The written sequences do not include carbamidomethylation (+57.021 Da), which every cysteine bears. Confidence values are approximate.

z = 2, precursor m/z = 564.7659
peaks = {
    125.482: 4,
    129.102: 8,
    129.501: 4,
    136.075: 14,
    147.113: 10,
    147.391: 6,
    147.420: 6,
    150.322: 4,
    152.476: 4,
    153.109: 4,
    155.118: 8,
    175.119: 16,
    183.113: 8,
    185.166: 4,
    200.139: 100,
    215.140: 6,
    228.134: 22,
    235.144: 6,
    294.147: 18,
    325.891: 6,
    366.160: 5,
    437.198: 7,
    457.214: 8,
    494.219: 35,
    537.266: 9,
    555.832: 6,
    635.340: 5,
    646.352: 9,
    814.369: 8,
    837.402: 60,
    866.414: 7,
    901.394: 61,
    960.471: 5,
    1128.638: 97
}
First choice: NISDLEYM[Oxidation]K - firm
Mods: oxidation on M8
Chemical formula: C48H77N11O18S
Calculated monoisotopic mass: 1127.5169 Da
Source protein: Probable RNA-binding protein 19 (LOC113499013, A0A7E5W3E5)
Residues: 214-222
Precursor neutral mass: 1127.517 Da
Ions assigned: 129.102 (y1-H2O), 136.075 (imm. Y), 147.113 (y1), 200.139 (a2), 228.134 (b2), 294.147 (y2), 457.214 (y3), 635.340 (y5-CH4SO), 814.369 (y6), 837.402 (y7-CH4SO), 901.394 (y7)

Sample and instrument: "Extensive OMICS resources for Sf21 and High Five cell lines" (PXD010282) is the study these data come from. The study's record names Spodoptera frugiperda and Trichoplusia ni. Experimental condition: strain: High Five; material: cells; extract: tryptic peptides, high pH reversed-phase prefractionated; method: MaxQuant Andromeda peak list, HCD FTMS. The protein sample was treated with trypsin for digestion. The software merged each recognised isotope cluster into one peak at charge 1.